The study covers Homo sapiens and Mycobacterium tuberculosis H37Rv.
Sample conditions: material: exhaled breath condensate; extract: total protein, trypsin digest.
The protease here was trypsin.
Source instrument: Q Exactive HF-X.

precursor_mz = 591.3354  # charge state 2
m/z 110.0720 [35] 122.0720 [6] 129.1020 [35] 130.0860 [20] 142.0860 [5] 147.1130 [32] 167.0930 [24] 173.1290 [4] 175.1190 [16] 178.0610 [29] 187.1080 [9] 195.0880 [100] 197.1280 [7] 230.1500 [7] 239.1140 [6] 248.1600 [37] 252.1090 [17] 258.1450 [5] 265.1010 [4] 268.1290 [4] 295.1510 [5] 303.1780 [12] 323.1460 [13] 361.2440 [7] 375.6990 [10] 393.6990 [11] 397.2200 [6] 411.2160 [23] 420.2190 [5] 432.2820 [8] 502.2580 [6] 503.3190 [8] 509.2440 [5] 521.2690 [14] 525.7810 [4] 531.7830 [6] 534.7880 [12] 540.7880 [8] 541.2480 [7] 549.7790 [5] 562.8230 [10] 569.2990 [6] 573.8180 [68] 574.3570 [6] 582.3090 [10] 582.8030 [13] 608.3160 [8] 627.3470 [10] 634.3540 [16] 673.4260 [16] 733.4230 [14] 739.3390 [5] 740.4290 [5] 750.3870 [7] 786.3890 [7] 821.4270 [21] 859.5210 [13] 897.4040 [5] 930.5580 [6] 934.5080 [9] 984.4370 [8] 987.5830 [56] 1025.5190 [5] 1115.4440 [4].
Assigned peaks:
mz,ion
147.1130,y1
248.1600,y2
361.2440,y3
432.2820,y4
503.3190,y5
574.3570,y6
673.4260,y7
859.5210,y8
930.5580,y9
987.5830,y10
562.8230,y11^2
195.0880,b2
252.1090,b3
323.1460,b4
509.2440,b5
608.3160,b6
750.3870,b8
375.6990,b8^2
821.4270,b9
411.2160,b9^2
934.5080,b10
129.1020,y1-H2O
130.0860,y1-NH3
230.1500,y2-H2O
167.0930,a2
295.1510,a4
258.1450,int(AK(+58.01))
110.0720,immonium H
Matches:
1. GHGAK(+58.01)VAAALTK [medium]